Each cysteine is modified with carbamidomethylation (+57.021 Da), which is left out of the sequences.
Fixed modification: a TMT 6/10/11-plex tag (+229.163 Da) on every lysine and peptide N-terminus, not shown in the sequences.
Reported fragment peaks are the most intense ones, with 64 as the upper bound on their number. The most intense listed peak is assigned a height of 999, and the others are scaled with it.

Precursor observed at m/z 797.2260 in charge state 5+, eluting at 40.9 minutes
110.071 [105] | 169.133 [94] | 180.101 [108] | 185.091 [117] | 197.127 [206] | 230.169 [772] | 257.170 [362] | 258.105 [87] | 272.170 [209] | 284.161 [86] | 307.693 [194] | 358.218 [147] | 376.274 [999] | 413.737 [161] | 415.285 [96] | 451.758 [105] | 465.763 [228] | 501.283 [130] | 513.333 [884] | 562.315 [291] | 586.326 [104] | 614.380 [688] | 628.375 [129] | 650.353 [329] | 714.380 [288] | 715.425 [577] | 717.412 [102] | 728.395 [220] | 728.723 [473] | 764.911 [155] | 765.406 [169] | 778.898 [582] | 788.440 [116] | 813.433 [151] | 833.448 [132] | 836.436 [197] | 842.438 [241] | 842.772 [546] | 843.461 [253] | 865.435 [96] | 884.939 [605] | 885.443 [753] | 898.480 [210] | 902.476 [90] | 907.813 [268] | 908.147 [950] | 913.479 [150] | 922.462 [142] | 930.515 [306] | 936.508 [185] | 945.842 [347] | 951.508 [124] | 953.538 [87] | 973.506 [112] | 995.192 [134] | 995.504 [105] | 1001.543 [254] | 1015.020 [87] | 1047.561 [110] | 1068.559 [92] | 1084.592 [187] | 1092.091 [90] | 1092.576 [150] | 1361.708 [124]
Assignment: GFQPSRPTAQQEPDGKPASSPVIM(ox)ASQTTHK (confidence 99%)
Calculated mass: 3981.0987 Da
Precursor mass error: -1.3 ppm
Matched intensity: 72%
Protein's organism: Mus musculus
Precursor neutral mass: 3981.094 Da
Residues whose order the peaks leave open: G1-Q3, P4-R6, T8-A9, P13-D14, G15-K16, P17-S19, P21-V22, I23-M24, S26-Q27
Peaks accounted for:
  110.071 imm H
  169.133 PV-CO internal
  185.091 PS internal
  197.127 PV internal
  230.169 cleaved tag
  257.170 y2²⁺
  258.105 QE internal
  284.161 SPV internal
  307.693 y3²⁺
  358.218 y4²⁺
  376.274 y1
  413.737 y5-NH3²⁺
  415.285 GK internal
  451.758 b6²⁺
  465.763 y6²⁺
  501.283 y7²⁺
  513.333 y2
  562.315 b3
  586.326 b9²⁺
  614.380 y3
  650.353 b10²⁺
  714.380 b11²⁺
  715.425 y4
  728.395 b16³⁺
  728.723 b16³⁺ isotope
  778.898 b12²⁺
  813.433 b19³⁺
  842.438 b20³⁺
  842.772 b20³⁺ isotope
  884.939 b14²⁺
  885.443 b14²⁺ isotope
  907.813 b22³⁺
  913.479 y6-NH3
  930.515 y6
  995.192 y24³⁺
  1001.543 y7
  1084.592 y8-CH4SO
  1092.091 b16²⁺

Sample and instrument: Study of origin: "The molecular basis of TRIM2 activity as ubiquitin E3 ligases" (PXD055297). Organisms in this study: Homo sapiens and Mus musculus. Experimental condition: method: TMT isobaric labelling, high pH reversed-phase fractionation, nanoLC-MS/MS DDA; fraction: fraction 3. The proteins were cleaved with trypsin. Tandem mass spectra were obtained by HCD.